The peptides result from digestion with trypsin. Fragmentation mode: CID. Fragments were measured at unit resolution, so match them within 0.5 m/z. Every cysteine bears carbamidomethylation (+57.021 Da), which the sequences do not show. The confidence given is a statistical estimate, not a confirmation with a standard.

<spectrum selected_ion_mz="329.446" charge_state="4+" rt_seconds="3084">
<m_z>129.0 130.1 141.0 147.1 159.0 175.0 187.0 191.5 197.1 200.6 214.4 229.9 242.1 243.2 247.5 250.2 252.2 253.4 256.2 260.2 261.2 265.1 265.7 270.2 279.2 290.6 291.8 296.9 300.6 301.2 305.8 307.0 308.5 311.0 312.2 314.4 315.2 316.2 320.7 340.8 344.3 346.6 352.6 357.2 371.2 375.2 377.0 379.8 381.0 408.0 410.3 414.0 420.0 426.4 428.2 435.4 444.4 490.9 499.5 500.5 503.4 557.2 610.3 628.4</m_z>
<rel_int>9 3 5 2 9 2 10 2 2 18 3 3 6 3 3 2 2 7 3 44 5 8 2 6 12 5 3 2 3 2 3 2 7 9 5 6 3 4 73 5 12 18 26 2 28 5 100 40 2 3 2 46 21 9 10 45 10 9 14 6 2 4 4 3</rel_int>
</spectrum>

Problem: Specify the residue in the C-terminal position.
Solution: K = lysine.

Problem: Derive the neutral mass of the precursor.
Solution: Multiplying (m/z − 1.00728) by 4 gives a neutral mass of 1313.755 Da.

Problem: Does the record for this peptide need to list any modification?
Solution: No, nothing to report.

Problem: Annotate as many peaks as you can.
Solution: y(1) +K = 147.1; y(2) +L = 260.2; y(3) +D = 375.2; y(4) +K = 503.4; y(6)++ +AI = 344.3; y(7)++ +A = 379.8; y(8)++ +E = 444.4; y(10)+++ +KL = 377.0; y(11)+++ +E = 420.0; b(2) +GE = 187.0; b(4) +KL = 428.2; b(5) +E = 557.2; b(5)++ = 279.2; b(6) +A = 628.4; b(10)+++ = 352.6; y(1)-H2O = 129.0; y(8)-H2O++ = 435.4; a(2) = 159.0

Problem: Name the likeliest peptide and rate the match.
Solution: GEKLEAAIKDLK
Probability correct: 0.99

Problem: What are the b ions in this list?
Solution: b2, b4, b5, b6 and b10.

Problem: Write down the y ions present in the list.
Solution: y1, y2, y3, y4, y6, y7, y8, y10 and y11.

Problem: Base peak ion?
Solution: The ion y(10)+++ gives the peak at m/z 377.0; it corresponds to the last 10 residues (KLEAAIKDLK), charge 3+.